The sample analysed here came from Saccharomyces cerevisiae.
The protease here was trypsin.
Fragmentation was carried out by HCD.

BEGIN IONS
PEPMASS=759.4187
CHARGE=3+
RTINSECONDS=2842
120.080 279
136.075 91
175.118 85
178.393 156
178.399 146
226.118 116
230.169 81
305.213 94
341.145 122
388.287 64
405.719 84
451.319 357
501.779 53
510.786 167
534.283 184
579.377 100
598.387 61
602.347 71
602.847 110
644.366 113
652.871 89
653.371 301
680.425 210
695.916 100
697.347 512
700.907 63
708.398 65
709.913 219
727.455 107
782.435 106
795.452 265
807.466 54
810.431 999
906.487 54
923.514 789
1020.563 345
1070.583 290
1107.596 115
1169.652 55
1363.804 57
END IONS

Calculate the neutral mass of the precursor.
It comes to 2275.234 Da, via (m/z − 1.00728) × 3.

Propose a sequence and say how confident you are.
[+304.2071]-NDYIIFVSPQDTQK[+304.2071], confident

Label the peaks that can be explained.
* 810.43 = b4
* 923.51 = b5
* 697.35 = b3
* 451.32 = y1
* 1020.56 = y6
* 1070.58 = b6
* 120.08 = imm. F
* 795.45 = y4
* 680.43 = y3
* 534.28 = b2
* 510.79 = y6++
* 341.15 = internal-PQD
* 226.12 = internal-PQ
* 1107.60 = y7
* 782.44 = a4
* 579.38 = y2
* 305.21 = tag ion
* 136.08 = imm. Y
* 1169.65 = b7
* 906.49 = b5-NH3
* 501.78 = y6-H2O++

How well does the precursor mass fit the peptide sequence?
Theoretical m/z = 759.4188, thus error = -0.1 ppm.